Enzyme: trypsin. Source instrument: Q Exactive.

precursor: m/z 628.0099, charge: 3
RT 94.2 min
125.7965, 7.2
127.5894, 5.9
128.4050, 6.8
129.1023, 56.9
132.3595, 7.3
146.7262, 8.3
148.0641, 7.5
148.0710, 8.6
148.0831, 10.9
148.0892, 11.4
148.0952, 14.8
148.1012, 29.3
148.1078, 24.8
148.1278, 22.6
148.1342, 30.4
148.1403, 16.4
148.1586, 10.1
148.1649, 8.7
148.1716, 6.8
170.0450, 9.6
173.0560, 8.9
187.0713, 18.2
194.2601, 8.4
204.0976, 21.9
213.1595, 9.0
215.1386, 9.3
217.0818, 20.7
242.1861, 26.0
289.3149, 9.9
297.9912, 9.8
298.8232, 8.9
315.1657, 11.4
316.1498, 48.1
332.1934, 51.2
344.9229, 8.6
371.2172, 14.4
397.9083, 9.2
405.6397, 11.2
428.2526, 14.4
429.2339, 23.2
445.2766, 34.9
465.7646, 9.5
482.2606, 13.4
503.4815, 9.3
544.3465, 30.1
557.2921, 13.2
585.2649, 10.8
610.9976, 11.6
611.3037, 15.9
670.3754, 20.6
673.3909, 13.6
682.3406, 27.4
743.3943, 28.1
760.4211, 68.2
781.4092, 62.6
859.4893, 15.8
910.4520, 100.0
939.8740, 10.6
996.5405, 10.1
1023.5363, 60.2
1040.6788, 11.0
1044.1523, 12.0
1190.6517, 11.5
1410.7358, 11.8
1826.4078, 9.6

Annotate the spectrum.
204.10  y(2)
332.19  y(3)
445.28  y(4)
544.35  y(5)
673.39  y(6)
760.42  y(7)
859.49  y(8)
482.26  b(4)
611.30  b(5)
682.34  b(6)
781.41  b(7)
910.45  b(8)
1023.54  b(9)
187.07  y(2)-NH3
315.17  y(3)-NH3
428.25  y(4)-NH3
743.39  y(7)-NH3
213.16  int(IV)
217.08  int(SE)
242.19  int(LK)
316.15  int(VSE)
429.23  int(EIVS)

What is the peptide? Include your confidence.
[Gln->pyro-Glu]-QIEKEAVEIVSEVLKNA
Confidence: very high, 99%